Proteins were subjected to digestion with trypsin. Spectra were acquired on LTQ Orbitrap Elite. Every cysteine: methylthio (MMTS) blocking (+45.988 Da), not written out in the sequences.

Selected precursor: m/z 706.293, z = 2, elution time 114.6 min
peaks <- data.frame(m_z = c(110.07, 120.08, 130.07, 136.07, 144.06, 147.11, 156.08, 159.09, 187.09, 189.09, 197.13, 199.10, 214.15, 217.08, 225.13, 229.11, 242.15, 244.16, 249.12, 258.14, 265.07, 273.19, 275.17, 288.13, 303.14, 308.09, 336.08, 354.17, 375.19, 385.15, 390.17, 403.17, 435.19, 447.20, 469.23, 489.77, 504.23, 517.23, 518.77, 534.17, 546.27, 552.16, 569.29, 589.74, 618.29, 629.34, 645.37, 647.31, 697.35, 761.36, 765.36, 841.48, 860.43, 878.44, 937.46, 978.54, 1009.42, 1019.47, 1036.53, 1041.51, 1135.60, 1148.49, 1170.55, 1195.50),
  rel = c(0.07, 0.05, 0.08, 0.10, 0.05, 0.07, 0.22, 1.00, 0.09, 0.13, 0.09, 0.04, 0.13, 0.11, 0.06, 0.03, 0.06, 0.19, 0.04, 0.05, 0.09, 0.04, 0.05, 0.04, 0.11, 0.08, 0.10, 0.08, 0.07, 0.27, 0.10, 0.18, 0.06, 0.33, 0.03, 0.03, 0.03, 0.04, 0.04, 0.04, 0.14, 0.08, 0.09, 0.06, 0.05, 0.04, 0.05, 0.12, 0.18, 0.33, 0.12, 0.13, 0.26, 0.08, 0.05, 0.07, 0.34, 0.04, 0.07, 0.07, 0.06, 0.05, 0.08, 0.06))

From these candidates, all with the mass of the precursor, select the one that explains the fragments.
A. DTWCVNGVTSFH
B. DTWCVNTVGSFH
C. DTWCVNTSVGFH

It is B, DTWCVNTVGSFH.

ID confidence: 0.99
Identified fragments: imm H (110.07), imm F (120.08), y1 (156.08), imm W (159.09), a2 (189.09), b2 (217.08), internal-TVG (258.14), internal-TW (288.13), y2 (303.14), internal-WC-28 (308.09), internal-WC (336.08), b3-18 (385.15), y3 (390.17), b3 (403.17), y4 (447.20), y5 (546.27), b4 (552.16), y10-17^2 (589.74), y6 (647.31), y7 (761.36), y8 (860.43), y9 (1009.42), y10 (1195.50)